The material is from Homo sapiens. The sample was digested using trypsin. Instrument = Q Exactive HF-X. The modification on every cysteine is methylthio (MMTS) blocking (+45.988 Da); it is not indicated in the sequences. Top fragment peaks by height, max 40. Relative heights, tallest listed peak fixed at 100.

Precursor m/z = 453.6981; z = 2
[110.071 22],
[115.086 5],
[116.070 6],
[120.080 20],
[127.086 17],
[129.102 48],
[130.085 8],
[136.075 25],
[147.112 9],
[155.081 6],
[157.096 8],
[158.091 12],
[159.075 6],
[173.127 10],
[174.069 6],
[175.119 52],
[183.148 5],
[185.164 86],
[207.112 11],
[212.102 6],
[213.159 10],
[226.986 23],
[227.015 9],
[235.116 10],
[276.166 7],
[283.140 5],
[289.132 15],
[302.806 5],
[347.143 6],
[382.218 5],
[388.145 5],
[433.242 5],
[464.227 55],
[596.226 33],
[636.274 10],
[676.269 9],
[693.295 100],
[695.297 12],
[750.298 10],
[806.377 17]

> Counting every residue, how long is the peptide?
Number of residues: 9.

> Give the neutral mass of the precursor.
With 1.00728 as the proton mass, (m/z − 1.00728) × 2 = 905.382 Da.

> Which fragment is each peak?
| m/z | ion |
|---|---|
| 129.102 | a2 |
| 157.096 | b2 |
| 158.091 | y1-NH3 |
| 175.119 | y1 |
| 212.102 | int. GPG |
| 276.166 | y2 |
| 347.143 | y6++ |
| 596.226 | y5 |
| 750.298 | y7 |

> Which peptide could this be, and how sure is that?
- GVGPGCNTR: 0.98

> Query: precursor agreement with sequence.
By calculation the m/z is 453.6997, which means an error of -3.4 ppm.

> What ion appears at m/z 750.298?
You are looking at y7 at m/z 750.298, which corresponds to the last 7 residues (GPGCNTR), charge 1+.

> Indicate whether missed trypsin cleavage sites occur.
None.

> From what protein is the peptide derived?
Transcription factor E2F4 (E2F4, Q16254), residues 83 to 91.